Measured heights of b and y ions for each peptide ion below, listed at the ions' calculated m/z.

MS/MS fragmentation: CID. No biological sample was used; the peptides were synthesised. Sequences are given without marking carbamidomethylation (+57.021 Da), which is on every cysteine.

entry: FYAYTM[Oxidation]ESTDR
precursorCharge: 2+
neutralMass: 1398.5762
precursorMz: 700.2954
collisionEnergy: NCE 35
mzs: [1252.515,1225.472,1110.445,1089.452,1018.415,1009.397,922.365,855.351,793.323,754.304,646.287,626.761,607.268,545.239,545.229,509.711,478.226,428.179,391.194,382.176,311.139,304.138,290.146]
intensities: [1,4,1,100,57,4,9,60,4,25,7,12,16,57,57,3,14,3,7,32,36,1,2]
ion: ["y10","b10","b9","y9","y8","b8","b7","y7","b6","y6","b5","y10++","y5","b4","y9++","y8++","y4","y7++","y3","b3","b2","y5++","y2"]

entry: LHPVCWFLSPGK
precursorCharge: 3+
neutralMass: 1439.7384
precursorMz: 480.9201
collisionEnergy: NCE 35
mzs: [1053.534,994.482,940.450,834.451,793.381,664.334,648.372,647.824,619.313,607.302,595.805,570.787,547.279,527.271,501.303,497.744,470.729,447.271,417.729,397.194,388.219,348.203,324.689,304.155,301.187,251.155,251.150,224.139,204.134,194.613,174.605,151.097,147.113]
intensities: [1,1,7,10,19,1,37,2,1,16,15,14,1,64,100,2,82,3,13,49,45,1,18,10,10,12,12,1,1,1,1,1,1]
ion: ["b8","y8","b7","y7","b6","y11++","y6","b11++","b10++","b5","y10++","b9++","y9++","b8++","y5","y8++","b7++","b4","y7++","b6++","y4","b3","y6++","b5++","y3","y5++","b2","b4++","y2","y4++","b3++","y3++","y1"]

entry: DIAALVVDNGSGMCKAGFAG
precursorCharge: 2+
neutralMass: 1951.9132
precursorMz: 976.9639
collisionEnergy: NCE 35
mzs: [1806.851,1724.809,1659.783,1653.772,1602.761,1582.735,1531.724,1469.651,1403.629,1370.583,1271.514,1243.599,1156.487,1112.558,1055.537,1042.444,985.423,968.505,939.448,919.450,911.483,903.929,898.391,862.908,841.370,830.395,827.390,801.884,797.440,791.871,766.366,735.329,710.329,685.795,682.413,636.261,583.345,550.298,521.726,493.215,484.277,422.203,371.193,351.166,300.155,294.145]
intensities: [1,1,6,1,12,1,11,4,9,13,16,11,6,4,7,10,3,6,80,16,11,100,18,10,14,51,5,21,8,3,4,2,19,3,14,2,21,9,1,1,10,5,5,4,3,1]
ion: ["b18","y18","b17","y17","b16","y16","b15","y15","b14","y14","y13","b13","y12","b12","b11","y11","y10","b10","b19++","y19++","b9","b18++","y9","y18++","y8","b17++","y17++","b16++","b8","y16++","b15++","y15++","y7","y14++","b7","y13++","b6","y6","y11++","y10++","b5","y5","b4","y4","b3","y3"]

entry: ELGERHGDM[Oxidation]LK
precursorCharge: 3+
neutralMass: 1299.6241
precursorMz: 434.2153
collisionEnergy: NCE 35
mzs: [872.441,779.379,722.358,716.340,586.298,585.299,579.281,577.767,529.756,522.259,521.225,501.245,447.707,436.724,407.232,390.193,361.683,358.673,300.155,290.144,260.197,243.134,204.120,147.113]
intensities: [1,1,1,1,5,1,9,12,73,2,3,2,2,5,100,1,2,1,1,1,1,3,1,2]
ion: ["y7","b7","b6","y6","y10++","b5","y5","b10++","y9++","y4","b9++","y8++","b8++","y7++","y3","b7++","b6++","y6++","b3","y5++","y2","b2","y3++","y1"]

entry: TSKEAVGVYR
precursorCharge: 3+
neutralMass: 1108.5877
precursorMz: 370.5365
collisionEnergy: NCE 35
mzs: [793.420,772.420,673.352,664.378,616.330,593.341,517.262,504.777,494.272,468.245,461.261,446.225,437.251,386.714,338.182,337.179,332.692,317.182,308.669,297.174,259.134,247.640,219.129,189.087,175.119,169.595,159.095]
intensities: [1,1,8,1,26,1,15,11,100,1,15,1,12,9,56,6,1,2,50,10,1,37,6,3,2,1,1]
ion: ["y7","b8","b7","y6","b6","y5","b5","y9++","y4","b9++","y8++","b4","y3","b8++","y2","b7++","y6++","b3","b6++","y5++","b5++","y4++","y3++","b2","y1","y2++","b3++"]

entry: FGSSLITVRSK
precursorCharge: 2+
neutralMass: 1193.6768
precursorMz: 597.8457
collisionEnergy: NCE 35
mzs: [1048.579,1047.616,990.594,961.547,903.562,816.530,805.445,706.377,703.446,605.329,590.362,524.793,524.311,495.801,492.245,489.314,481.277,452.285,408.769,390.246,379.161,352.227,292.129,234.145,205.097]
intensities: [6,3,5,17,13,26,1,3,98,3,100,23,23,35,15,24,2,20,4,21,3,2,4,5,5]
ion: ["b10","y10","y9","b9","y8","y7","b8","b7","y6","b6","y5","b10++","y10++","y9++","b5","y4","b9++","y8++","y7++","y3","b4","y6++","b3","y2","b2"]

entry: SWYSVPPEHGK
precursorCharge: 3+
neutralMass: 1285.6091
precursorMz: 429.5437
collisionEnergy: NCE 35
mzs: [850.442,817.388,763.410,720.335,664.341,623.282,600.296,567.289,524.214,507.256,470.236,437.182,382.208,341.193,332.674,284.148,274.119,204.134,171.100,147.113]
intensities: [1,1,1,1,20,2,3,10,67,100,1,3,6,2,61,1,42,1,1,3]
ion: ["y8","b7","y7","b6","y6","b5","y10++","y5","b4","y9++","y4","b3","y7++","y3","y6++","y5++","b2","y2","y3++","y1"]

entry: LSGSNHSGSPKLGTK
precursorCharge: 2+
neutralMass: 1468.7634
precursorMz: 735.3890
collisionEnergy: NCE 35
mzs: [1356.687,1323.665,1269.655,1222.617,1212.633,1165.596,1125.601,1052.512,1011.558,924.417,874.499,827.364,787.467,740.332,730.446,683.311,678.847,662.336,643.414,635.331,606.820,596.279,583.302,563.304,546.361,506.283,459.220,418.266,414.186,394.237,345.177,305.182,258.145]
intensities: [1,11,4,11,5,14,10,26,46,7,88,56,61,5,6,50,48,42,100,96,34,62,12,8,11,9,8,27,4,1,5,30,3]
ion: ["y14","b14","y13","b13","y12","b12","y11","b11","y10","b10","y9","b9","y8","b8","y7","b7","y14++","b14++","y6","y13++","y12++","b6","b12++","y11++","y5","y10++","b5","y4","b9++","y8++","b4","y3","b3"]

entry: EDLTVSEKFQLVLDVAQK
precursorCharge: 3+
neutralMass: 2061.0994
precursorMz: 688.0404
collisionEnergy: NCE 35
mzs: [1417.805,1290.658,1288.762,1177.573,1160.667,1049.515,1013.599,967.036,958.504,909.522,902.447,885.540,858.956,852.980,809.422,802.456,774.352,772.456,752.922,751.909,709.406,695.367,673.388,645.832,645.309,589.290,580.837,560.304,558.277,525.261,507.303,459.209,445.277,443.274,386.732,358.161,346.208,337.198,275.171,245.077,223.142]
intensities: [1,3,1,4,5,5,3,10,24,38,16,41,9,32,23,62,27,41,79,12,21,8,100,37,37,31,39,50,35,11,6,13,15,11,7,7,5,3,5,9,1]
ion: ["y12","b11","y11","b10","y10","b9","y9","y17++","b17++","y16++","b8","y8","b15++","y15++","b14++","y14++","b7","y7","y13++","b13++","y12++","b12++","y6","b11++","b6","b10++","y10++","y5","b5","b9++","y9++","b4","y4","y8++","y7++","b3","y3","y6++","y2","b2","y4++"]

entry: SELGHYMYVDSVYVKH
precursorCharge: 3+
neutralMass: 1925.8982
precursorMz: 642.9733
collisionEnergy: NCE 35
mzs: [1643.741,1544.673,1540.725,1403.666,1381.609,1282.541,1240.603,1195.509,1109.563,1080.482,981.413,946.499,920.440,886.422,855.919,847.431,822.374,818.350,799.377,772.840,770.866,732.404,702.337,691.308,645.372,620.805,598.258,555.285,546.303,540.745,524.246,491.210,473.753,424.219,409.679,387.187,383.240,366.706,344.158,330.166,323.190,284.172,217.082,192.124]
intensities: [2,1,1,1,1,7,2,10,2,13,30,10,6,100,54,45,36,34,66,31,34,37,22,25,3,26,43,26,64,21,11,11,14,9,2,6,29,22,5,6,5,9,9,1]
ion: ["b14","b13","y12","y11","b12","b11","y10","b10","y9","b9","b8","y8","y15++","b15++","y14++","y7","b14++","b7","y13++","b13++","y12++","y6","y11++","b12++","y5","y10++","b10++","y9++","y4","b9++","b5","b8++","y8++","y7++","b7++","b4","y3","y6++","b6++","b3","y5++","y2","b2","y3++"]

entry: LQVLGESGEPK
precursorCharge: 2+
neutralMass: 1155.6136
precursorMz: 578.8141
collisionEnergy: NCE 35
mzs: [1043.537,1010.515,915.478,913.463,816.410,784.420,727.398,703.326,646.304,640.366,522.272,517.262,511.324,458.243,454.302,430.230,408.709,373.208,341.218,259.134,244.166,242.150]
intensities: [1,1,100,29,62,3,3,58,7,5,6,9,3,1,20,5,2,3,36,1,14,48]
ion: ["y10","b10","y9","b9","y8","b8","b7","y7","y6","b6","y10++","y5","b5","y9++","b4","y4","y8++","y3","b3","y5++","y2","b2"]

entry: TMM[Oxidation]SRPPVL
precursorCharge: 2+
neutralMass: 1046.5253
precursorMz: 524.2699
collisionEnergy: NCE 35
mzs: [946.485,916.438,815.444,720.317,668.409,623.264,581.377,473.746,458.723,425.276,409.188,408.226,380.131,360.662,334.708,328.223,312.136,291.192,233.095,231.170]
intensities: [1,6,78,1,31,58,7,13,100,63,6,40,5,2,1,3,1,1,17,1]
ion: ["y8","b8","y7","b6","y6","b5","y5","y8++","b8++","y4","b7++","y7++","b3","b6++","y6++","y3","b5++","y5++","b2","y2"]